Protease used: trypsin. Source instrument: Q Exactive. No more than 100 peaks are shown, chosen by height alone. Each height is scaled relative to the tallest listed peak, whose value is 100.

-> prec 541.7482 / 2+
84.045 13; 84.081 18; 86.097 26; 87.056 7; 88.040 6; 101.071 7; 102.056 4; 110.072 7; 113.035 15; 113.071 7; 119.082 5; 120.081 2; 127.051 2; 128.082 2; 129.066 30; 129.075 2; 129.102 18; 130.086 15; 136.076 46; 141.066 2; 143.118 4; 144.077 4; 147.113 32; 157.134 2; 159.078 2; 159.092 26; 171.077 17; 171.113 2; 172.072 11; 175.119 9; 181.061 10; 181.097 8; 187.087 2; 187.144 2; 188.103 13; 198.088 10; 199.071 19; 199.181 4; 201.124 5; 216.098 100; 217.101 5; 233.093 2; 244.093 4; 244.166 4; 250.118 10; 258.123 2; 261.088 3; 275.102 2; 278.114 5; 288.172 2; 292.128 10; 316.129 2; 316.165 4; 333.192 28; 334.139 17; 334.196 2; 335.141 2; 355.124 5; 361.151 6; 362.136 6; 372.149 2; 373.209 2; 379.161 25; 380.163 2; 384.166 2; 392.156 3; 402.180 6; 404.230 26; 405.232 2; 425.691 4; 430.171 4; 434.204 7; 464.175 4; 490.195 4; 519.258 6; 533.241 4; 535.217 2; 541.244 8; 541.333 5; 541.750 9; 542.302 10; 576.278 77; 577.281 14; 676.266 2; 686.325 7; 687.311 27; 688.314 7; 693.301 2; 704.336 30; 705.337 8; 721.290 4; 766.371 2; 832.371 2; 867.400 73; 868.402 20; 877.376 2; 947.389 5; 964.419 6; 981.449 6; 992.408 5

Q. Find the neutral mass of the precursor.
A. By the relation M = (m/z − 1.00728) × 2, M is 1081.482 Da.

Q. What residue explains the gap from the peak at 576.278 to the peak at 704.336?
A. That is a gap of 128.058, so it matches glutamine (Q) (residue mass 128.059).

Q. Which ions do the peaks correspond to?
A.
- 147.11: y1
- 333.19: y2
- 404.23: y3
- 519.26: y4
- 576.28: y5
- 704.34: y6
- 867.40: y7
- 434.20: y7++
- 981.45: y8
- 216.10: b2
- 379.16: b3
- 129.10: y1-H2O
- 130.09: y1-NH3
- 316.17: y2-NH3
- 686.33: y6-H2O
- 687.31: y6-NH3
- 425.69: y7-NH3++
- 964.42: y8-NH3
- 198.09: b2-H2O
- 199.07: b2-NH3
- 361.15: b3-H2O
- 362.14: b3-NH3
- 490.20: b4-NH3
- 188.10: a2
- 533.24: precursor-NH3++
- 541.75: precursor++
- 244.09: int GDA
- 250.12: int NY-CO
- 258.12: int AW
- 278.11: int NY
- 292.13: int YQ
- 372.15: int QGDA
- 430.17: int GDAW
- 464.18: int YQGD
- 84.05: imm(Q-NH3)
- 84.08: imm(K-NH3)
- 87.06: imm(N)
- 88.04: imm(D)
- 101.07: imm(Q)
- 136.08: imm(Y)
- 159.09: imm(W)
- 217.10: b2 M+1
- 334.20: y2 M+1
- 380.16: b3 M+1
- 405.23: y3 M+1
- 577.28: y5 M+1
- 688.31: y6-NH3 M+1
- 705.34: y6 M+1
- 868.40: y7 M+1

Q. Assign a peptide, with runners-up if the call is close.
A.
1) TNYQGDAWK 0.99

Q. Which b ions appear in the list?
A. b2 and b3.

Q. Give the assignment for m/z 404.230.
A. The m/z 404.230 peak is y3, meaning the last 3 residues (AWK), charge 1+.

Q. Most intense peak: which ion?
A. m/z 216.098 represents b2, namely the first 2 residues (TN), charge 1+.